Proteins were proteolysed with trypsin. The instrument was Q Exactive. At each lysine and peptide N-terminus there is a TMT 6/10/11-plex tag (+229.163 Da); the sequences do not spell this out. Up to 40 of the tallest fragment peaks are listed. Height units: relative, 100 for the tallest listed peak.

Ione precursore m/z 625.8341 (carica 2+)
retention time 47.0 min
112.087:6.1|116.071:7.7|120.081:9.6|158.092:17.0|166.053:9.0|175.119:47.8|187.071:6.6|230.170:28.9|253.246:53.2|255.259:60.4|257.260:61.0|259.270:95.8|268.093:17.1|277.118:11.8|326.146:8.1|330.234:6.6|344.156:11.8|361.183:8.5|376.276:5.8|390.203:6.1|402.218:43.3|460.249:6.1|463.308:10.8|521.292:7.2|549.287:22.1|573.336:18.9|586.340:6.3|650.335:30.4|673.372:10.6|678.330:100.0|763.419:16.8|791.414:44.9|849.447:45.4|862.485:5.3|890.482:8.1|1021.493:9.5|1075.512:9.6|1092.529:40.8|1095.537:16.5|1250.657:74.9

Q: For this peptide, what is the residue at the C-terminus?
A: Residue: arginine (R).

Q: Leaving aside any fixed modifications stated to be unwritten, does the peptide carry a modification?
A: Yes, it has deamidation on Q8.

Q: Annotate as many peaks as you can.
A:
112.087: imm R-17
120.081: imm F
158.092: y1-17
175.119: y1
230.170: whole tag
344.156: y3-17
361.183: y3
390.203: internal FEL
402.218: b2
460.249: y4
521.292: a3
549.287: b3
573.336: y5
650.335: a4
678.330: b4
763.419: a5
791.414: b5
849.447: y7
862.485: a6
890.482: b6
1250.657: prec

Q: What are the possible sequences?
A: GDFELVGQ[Deamidated]R
Confidence: very high, 98%

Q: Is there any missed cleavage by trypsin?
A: There are none.

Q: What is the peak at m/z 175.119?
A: At m/z 175.119: y1, corresponding to the last residue (R), charge 1+.

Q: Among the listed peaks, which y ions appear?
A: y1, y3, y4, y5 and y7.